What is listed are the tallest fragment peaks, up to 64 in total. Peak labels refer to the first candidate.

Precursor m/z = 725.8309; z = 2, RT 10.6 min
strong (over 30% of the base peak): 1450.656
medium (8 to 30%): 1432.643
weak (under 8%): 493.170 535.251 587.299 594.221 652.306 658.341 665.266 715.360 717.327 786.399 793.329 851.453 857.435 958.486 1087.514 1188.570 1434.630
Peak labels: 493.170 = y4 | 535.251 = b11-H2O++ | 587.299 = b5 | 594.221 = y5 | 652.306 = b13++ | 658.341 = b6 | 665.266 = y6 | 715.360 = b7 | 717.327 = prec-NH3++ | 786.399 = b8 | 793.329 = y8 | 857.435 = b9 | 958.486 = b10 | 1087.514 = b11 | 1188.570 = b12 | 1450.656 = prec
Candidates, best first:
  IEKDTAGAATETDE, probability 99%
Mods: none
Molecular formula: C58H95N15O28
Mass error: +0.1 ppm
Explained intensity: 91%
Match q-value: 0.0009
Precursor neutral mass: 1449.647 Da
Order taken from the database: I1-T5

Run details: This sample is of Caenorhabditis elegans origin. Enzymatic digestion was performed using Glu-C.